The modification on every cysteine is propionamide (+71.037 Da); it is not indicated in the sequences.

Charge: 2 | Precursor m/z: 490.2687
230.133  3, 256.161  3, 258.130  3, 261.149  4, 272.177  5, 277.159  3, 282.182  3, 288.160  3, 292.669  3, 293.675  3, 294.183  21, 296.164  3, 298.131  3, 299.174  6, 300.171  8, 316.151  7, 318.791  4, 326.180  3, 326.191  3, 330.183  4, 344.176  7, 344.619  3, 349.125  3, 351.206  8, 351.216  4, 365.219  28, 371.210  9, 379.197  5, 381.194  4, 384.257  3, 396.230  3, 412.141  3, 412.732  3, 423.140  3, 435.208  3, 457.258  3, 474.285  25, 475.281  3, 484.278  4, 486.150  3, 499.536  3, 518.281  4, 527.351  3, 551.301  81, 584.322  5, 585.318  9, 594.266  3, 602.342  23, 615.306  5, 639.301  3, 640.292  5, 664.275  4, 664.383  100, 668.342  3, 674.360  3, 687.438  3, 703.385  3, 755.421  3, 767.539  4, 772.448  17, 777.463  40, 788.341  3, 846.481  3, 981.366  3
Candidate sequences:
1. DSIIWAFK, near certain, 98%
Modified residues: none; Formula: C48H70N10O12; Share of listed intensity explained: 58%; Bonds covered: 5 of 7; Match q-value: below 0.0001; From protein: Exportin-1 (XPO1, O14980); Protein's organism: Homo sapiens; Neutral mass: 978.523 Da; Specificity: one end was not made by the enzyme; Order not shown by the fragments: D1-S2, F7-K8
Ions assigned:
294.183: y2
365.219: y3
551.301: y4
664.383: y5
777.463: y6
316.151: b3
615.306: b5
277.159: y2-NH3
846.481: y7-H2O
668.342: b6-H2O
288.160: a3
272.177: internal IW-CO
300.171: internal IW
371.210: internal IWA
518.281: internal IWAF

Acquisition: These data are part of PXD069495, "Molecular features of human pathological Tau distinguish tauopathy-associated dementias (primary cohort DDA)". The sample originates from Homo sapiens. Conditions of this sample: material: cerebral cortex; clinical group: chronic traumatic encephalopathy; extract: sarkosyl-insoluble fraction. Proteins were subjected to digestion with trypsin. Instrument for these spectra: timsTOF Pro.